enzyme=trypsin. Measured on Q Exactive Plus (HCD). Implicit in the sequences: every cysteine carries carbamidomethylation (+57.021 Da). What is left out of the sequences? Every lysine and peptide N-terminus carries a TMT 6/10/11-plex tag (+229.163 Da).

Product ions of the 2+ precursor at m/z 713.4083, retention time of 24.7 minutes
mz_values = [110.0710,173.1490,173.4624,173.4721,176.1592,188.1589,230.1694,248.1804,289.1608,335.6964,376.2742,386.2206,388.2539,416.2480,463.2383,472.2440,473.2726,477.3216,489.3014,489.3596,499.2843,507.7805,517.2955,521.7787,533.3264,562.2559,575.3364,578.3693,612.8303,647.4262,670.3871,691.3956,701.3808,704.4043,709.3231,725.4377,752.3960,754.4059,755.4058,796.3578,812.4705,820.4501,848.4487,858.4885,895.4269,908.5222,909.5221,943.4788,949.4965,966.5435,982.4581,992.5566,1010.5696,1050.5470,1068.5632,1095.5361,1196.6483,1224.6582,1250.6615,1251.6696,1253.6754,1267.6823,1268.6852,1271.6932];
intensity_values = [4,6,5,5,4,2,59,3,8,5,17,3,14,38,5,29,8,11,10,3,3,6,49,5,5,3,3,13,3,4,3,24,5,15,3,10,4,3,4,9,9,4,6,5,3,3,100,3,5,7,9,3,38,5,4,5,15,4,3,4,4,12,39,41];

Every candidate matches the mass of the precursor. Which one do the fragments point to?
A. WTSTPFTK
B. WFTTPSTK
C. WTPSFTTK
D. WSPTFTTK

It's C: WTPSFTTK.

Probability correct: 99%
Marked peaks: 230.1694 (cleaved tag) | 376.2742 (y1) | 388.2539 (a1) | 416.2480 (b1) | 477.3216 (y2) | 489.3014 (a2) | 499.2843 (b2-H2O) | 517.2955 (b2) | 578.3693 (y3) | 701.3808 (b4) | 704.4043 (parent-H2O++) | 725.4377 (y4) | 812.4705 (y5) | 820.4501 (a5) | 848.4487 (b5) | 909.5221 (y6) | 949.4965 (b6) | 992.5566 (y7-H2O) | 1010.5696 (y7) | 1050.5470 (b7)
Another precursor seems to contribute: FVGHTGDVLSVSFSADNR [z=3] - 289.1608 (y2) | 533.3264 (b3) | 562.2559 (y5) | 670.3871 (b4) | 709.3231 (y6) | 796.3578 (y7) | 895.4269 (y8) | 943.4788 (b7) | 982.4581 (y9) | 1095.5361 (y10)